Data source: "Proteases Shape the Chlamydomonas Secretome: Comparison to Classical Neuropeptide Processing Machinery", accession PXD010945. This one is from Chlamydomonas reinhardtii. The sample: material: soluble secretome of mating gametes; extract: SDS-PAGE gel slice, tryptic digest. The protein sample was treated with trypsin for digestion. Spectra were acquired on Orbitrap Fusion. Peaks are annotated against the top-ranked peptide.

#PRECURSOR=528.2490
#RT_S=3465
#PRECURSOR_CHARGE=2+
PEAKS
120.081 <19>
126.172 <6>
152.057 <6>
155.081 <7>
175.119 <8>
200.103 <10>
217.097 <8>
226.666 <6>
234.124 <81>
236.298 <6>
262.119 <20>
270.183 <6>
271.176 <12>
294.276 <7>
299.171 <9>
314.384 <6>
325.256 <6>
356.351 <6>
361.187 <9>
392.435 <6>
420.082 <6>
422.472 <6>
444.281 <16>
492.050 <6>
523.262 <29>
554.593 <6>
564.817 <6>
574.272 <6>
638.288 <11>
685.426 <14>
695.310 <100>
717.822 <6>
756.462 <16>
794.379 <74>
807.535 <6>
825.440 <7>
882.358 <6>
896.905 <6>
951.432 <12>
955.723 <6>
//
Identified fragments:
695.310 → y6
234.124 → a2
794.379 → y7
523.262 → y4
262.119 → b2
120.081 → imm. F
638.288 → y5
361.187 → b3
175.119 → y1
Hits:
* NFVGDNFSR (very high)
PTMs: none
Calculated mass: 1054.4832 Da
Matched intensity: 60%
Protein's organism: Chlamydomonas reinhardtii